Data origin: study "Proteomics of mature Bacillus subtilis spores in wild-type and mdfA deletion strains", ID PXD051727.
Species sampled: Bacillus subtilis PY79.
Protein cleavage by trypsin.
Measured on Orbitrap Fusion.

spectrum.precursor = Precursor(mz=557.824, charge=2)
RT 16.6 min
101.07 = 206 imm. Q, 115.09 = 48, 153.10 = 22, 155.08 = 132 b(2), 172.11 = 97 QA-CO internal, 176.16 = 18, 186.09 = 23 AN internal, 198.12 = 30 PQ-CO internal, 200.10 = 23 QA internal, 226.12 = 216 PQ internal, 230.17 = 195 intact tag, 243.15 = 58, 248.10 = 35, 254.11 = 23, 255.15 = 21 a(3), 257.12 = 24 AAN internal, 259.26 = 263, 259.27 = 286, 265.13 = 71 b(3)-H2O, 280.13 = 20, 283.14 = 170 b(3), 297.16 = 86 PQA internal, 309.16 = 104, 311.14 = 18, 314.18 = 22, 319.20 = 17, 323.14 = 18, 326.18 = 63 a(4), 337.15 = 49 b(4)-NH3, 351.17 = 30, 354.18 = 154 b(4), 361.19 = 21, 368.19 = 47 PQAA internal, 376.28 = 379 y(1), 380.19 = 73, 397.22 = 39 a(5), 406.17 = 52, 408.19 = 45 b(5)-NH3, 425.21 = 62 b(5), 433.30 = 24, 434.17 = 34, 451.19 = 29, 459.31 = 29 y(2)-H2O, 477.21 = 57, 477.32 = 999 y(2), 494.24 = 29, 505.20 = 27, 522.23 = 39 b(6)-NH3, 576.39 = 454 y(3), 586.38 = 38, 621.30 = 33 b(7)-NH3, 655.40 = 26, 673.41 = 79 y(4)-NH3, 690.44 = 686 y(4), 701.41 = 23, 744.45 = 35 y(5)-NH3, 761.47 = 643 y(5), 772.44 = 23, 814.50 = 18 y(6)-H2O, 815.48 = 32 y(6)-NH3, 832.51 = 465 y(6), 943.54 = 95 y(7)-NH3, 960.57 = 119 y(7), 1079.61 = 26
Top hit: GPQAANVTK[+229.1629] [near certain]
PTMs: a TMT 6/10/11-plex tag on K9 | Calculated mass: 1113.6345 Da | Matched intensity: 80% | Bonds covered: 7 of 8 | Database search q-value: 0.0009 | Source protein: Cold shock protein CspB (cspB, P32081) | Residues: 57-65 | Taxon: Bacillus subtilis | Precursor neutral mass: 1113.633 Da | Order taken from the database: G1-P2